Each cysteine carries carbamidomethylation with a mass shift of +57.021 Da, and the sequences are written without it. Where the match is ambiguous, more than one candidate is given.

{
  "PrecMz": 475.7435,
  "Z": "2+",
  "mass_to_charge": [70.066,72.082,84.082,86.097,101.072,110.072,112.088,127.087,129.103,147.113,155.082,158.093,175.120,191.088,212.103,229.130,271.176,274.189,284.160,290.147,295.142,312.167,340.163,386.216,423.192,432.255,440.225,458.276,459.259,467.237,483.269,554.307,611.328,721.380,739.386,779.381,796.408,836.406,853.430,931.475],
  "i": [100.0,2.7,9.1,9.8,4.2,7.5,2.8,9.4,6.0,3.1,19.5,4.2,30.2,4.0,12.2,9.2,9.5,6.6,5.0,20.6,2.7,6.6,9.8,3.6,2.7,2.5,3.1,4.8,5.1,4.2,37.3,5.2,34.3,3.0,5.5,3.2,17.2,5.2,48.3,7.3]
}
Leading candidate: PGGQGAPGGPR [90%]
Calculated monoisotopic mass: 949.4730 Da | Mass error: -0.6 ppm | Explained intensity: 74% | Cleavages seen: 8 of 10 | Neutral mass: 949.472 Da
Fragment matches: immonium P = 70.066, immonium Q = 101.072, immonium R-NH3 = 112.088, a2 = 127.087, b2 = 155.082, y1-NH3 = 158.093, y1 = 175.120, b3 = 212.103, y3-NH3 = 312.167, b4 = 340.163, y4 = 386.216, y5 = 483.269, y6 = 554.307, y7 = 611.328, y8 = 739.386, y9-NH3 = 779.381, y9 = 796.408, y10-NH3 = 836.406, y10 = 853.430

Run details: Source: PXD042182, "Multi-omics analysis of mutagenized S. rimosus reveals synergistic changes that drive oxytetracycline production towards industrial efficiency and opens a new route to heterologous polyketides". organism=Streptomyces rimosus subsp. rimosus. Recorded for this sample: material: cells. Proteolytic enzyme: trypsin. Measured on Q Exactive HF. The software merged each recognised isotope cluster into one peak at charge 1.